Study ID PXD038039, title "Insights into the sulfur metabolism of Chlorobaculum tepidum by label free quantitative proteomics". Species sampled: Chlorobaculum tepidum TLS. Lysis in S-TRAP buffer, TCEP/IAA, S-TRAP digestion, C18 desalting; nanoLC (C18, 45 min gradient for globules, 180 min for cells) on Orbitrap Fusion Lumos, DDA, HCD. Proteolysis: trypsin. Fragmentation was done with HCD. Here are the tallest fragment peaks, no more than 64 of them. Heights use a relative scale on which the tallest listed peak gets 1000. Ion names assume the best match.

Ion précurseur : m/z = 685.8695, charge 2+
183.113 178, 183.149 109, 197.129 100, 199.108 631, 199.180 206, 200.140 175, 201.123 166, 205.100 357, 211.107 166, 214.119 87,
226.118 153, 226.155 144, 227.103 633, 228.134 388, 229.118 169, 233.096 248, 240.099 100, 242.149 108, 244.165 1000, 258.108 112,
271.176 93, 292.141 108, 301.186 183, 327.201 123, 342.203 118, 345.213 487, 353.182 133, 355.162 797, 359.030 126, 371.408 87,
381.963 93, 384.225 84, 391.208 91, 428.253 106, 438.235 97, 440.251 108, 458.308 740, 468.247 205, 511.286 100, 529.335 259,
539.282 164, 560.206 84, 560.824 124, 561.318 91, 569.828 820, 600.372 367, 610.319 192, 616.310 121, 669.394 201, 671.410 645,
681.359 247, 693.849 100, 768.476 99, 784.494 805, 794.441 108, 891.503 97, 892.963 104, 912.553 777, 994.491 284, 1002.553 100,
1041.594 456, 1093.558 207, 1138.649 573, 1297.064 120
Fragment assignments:
199.108	int TP
205.100	a2
214.119	int AAA
226.155	y2-H2O
227.103	int PE
233.096	b2
240.099	int EQ-H2O
242.149	int QL
244.165	y2
258.108	int EQ
327.201	y3-H2O
345.213	y3
355.162	int PEQ
384.225	int QLAA
468.247	int PEQL
529.335	y5
539.282	int PEQLA
560.824	y11-H2O(2+)
561.318	y11-NH3(2+)
569.828	y11(2+)
600.372	y6
610.319	int PEQLAA
671.410	y7
784.494	y8
912.553	y9
1041.594	y10
1138.649	y11
Match: MTPEQLAAAITPK [confident, 99%]
Formula: C60H103N15O19S
Monoisotopic mass: 1369.7275 Da
Precursor mass error: -2.3 ppm
Source protein: Aspartate/prephenate aminotransferase (CT0966, Q8KDS8)
Neutral mass: 1369.724 Da